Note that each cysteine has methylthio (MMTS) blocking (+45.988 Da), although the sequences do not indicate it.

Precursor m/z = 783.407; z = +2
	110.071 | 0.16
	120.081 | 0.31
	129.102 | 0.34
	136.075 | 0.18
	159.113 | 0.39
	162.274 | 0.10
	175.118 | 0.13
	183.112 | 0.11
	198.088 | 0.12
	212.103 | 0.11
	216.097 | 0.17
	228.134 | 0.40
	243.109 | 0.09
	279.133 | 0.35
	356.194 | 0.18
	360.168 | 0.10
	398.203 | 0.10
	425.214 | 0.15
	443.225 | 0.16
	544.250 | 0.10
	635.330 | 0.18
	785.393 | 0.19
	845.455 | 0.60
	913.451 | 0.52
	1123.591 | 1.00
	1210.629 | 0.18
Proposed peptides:
#1 LNQSPLGAGALAGHPY - 90%
Modified residues: none
Molecular formula: C70H108N20O21
Share of listed intensity explained: 64%
Bond coverage: 7 of 15
Protein's organism: Saccharomyces cerevisiae
Measured neutral mass: 1564.799 Da
Cleavage: one end was not made by the enzyme
Residues the ladder does not order: L1-N2, P5-L6, G7-A8, G9-L11, A12-H14, P15-Y16
Peak identities:
  110.071 immonium H
  136.075 immonium Y
  198.088 QS-H2O internal
  216.097 QS internal
  228.134 b(2)
  243.109 NQ internal
  279.133 y(2)
  356.194 b(3)
  425.214 b(4)-H2O
  443.225 b(4)
  544.250 y(5)
  635.330 b(14)-H2O 2+
  785.393 y(8)
  913.451 y(10)
  1123.591 y(12)
  1210.629 y(13)

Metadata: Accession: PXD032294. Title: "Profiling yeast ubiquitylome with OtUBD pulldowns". Sample organism: Saccharomyces cerevisiae. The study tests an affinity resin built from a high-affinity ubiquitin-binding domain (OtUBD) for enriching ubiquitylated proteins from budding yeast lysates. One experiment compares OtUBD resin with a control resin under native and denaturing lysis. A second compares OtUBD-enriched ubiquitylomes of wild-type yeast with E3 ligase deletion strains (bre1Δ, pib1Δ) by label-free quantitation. Conditions of this sample: material: whole cell lysate, affinity pulldown eluate; medium: YPD; time: mid-exponential phase. Protease: trypsin. Instrument of acquisition: Q Exactive.